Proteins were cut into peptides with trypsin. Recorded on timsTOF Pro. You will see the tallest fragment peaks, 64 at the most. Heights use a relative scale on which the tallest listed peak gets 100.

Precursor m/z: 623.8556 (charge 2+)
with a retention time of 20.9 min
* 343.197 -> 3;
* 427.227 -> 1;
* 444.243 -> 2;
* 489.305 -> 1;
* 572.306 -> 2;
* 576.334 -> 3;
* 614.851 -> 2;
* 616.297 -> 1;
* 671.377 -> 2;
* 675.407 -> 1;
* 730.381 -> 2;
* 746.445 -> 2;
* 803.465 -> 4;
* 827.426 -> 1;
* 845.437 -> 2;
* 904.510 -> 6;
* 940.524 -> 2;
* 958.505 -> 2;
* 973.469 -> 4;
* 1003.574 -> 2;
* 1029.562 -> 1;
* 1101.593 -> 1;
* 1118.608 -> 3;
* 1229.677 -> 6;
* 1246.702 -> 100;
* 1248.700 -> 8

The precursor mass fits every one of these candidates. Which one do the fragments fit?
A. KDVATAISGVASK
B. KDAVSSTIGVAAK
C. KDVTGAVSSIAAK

C, peptide KDVTGAVSSIAAK.

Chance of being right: 0.99
Explained peaks: 343.197 b3, 427.227 b4-NH3, 444.243 b4, 489.305 y5, 572.306 b6, 576.334 y6, 614.851 p-H2O++, 671.377 b7, 675.407 y7, 746.445 y8, 803.465 y9, 827.426 b9-H2O, 845.437 b9, 904.510 y10, 940.524 b10-H2O, 1003.574 y11, 1029.562 b11, 1101.593 y12-NH3, 1118.608 y12, 1246.702 p